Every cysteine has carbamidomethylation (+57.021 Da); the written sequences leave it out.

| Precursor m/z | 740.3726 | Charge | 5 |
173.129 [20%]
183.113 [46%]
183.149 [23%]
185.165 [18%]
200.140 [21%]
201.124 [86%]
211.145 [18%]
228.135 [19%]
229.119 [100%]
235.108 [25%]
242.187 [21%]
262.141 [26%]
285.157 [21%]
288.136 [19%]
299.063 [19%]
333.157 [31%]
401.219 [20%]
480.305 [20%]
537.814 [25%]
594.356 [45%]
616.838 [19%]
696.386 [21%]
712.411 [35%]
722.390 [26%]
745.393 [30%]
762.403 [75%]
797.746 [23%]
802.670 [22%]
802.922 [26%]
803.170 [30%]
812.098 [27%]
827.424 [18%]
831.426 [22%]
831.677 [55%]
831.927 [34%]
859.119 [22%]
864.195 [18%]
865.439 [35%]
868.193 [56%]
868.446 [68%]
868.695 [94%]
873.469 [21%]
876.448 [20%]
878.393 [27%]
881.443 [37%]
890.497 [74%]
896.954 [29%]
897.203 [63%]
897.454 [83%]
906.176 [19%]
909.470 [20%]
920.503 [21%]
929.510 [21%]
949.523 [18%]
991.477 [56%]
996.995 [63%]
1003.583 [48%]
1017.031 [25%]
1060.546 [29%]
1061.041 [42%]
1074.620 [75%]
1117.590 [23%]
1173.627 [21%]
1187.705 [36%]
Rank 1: LDFDSGKDLLCTVLKACGEECVIAIKTNTALDK
How sure: 90%
Modified residues: only the fixed ones
Elemental formula: C158H265N41O54S3
Theoretical neutral mass: 3696.8413 Da
Explained intensity: 42%
Cleavages seen: 14 of 32
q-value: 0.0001
Protein: Eukaryotic translation initiation factor 5A (eEF5, Q9GU68)
Location: 127-159
Precursor neutral mass: 3696.827 Da
Identified fragments: 200.140 [int(KA)] | 201.124 [a2+] | 229.119 [b2+] | 242.187 [int(LK)] | 262.141 [y2+] | 537.814 [y10++] | 594.356 [y11++] | 745.393 [y20+++] | 762.403 [y7+] | 812.098 [y22+++] | 865.439 [y23+++] | 873.469 [y8-NH3+] | 878.393 [b8+] | 890.497 [y8+] | 991.477 [b9+] | 996.995 [y18++] | 1003.583 [y9+] | 1061.041 [y19++] | 1074.620 [y10+] | 1117.590 [y20++] | 1187.705 [y11+]

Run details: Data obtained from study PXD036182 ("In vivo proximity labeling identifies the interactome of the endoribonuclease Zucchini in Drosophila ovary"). Source organism: Drosophila melanogaster. Ovaries lysed in SDS, acetone precipitated, urea denatured, reduced, alkylated, trypsin digested; biotinylated peptides enriched on streptavidin beads and eluted with acetonitrile/TFA; label-free LC-MS/MS on Orbitrap Eclipse. Experimental condition: material: ovary; genotype: transgenic Zucchini-TurboID; treatment: bait: Zucchini-TurboID; extract: streptavidin-enriched biotinylated peptides. Protease for the digest: trypsin. Fragmentation was carried out by HCD, with Orbitrap Eclipse as the instrument.